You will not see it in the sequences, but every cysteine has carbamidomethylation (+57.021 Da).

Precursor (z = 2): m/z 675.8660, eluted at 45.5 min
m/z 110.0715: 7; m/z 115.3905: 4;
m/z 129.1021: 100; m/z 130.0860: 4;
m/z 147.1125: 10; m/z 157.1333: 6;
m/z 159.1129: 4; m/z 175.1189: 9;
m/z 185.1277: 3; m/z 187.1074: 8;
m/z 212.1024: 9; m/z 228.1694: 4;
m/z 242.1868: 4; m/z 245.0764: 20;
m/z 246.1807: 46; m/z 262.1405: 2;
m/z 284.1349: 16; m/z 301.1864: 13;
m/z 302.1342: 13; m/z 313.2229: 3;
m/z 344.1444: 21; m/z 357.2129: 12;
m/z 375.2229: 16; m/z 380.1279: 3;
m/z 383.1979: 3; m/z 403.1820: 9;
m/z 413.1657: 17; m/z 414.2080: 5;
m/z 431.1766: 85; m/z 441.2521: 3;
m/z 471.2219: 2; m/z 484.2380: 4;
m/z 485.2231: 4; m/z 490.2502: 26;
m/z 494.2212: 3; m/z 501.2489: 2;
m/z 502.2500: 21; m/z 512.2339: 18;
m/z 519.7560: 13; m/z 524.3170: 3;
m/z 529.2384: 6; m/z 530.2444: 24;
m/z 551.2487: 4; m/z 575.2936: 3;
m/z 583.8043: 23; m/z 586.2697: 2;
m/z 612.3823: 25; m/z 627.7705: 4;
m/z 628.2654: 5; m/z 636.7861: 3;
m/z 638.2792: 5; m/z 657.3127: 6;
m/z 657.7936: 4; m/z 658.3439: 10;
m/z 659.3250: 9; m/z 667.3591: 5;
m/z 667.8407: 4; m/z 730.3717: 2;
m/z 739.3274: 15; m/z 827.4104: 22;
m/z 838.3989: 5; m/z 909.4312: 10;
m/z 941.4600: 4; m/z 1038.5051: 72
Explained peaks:
1038.51 y10+
583.80 y11++
827.41 y8+
375.22 b8++
519.76 y10++
175.12 y1+
659.33 y6+
157.13 a2+
414.21 y8++
667.36 precursor-NH3++
941.46 y9+
575.29 y11-NH3++
524.32 b5+
313.22 b3+
185.13 b2+
Likeliest peptide: ALKPNPAGNANQR (0.99)
Share of listed intensity explained: 24%
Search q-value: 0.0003
Observed mass: 1349.717 Da
Residues the ladder does not order: A1-L2, P6-A7, N9-Q12

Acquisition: Sample conditions: organism: Synechococcus; treatment: cyanophage infection. Protein cleavage by trypsin. Spectra were recorded on Q Exactive using HCD fragmentation.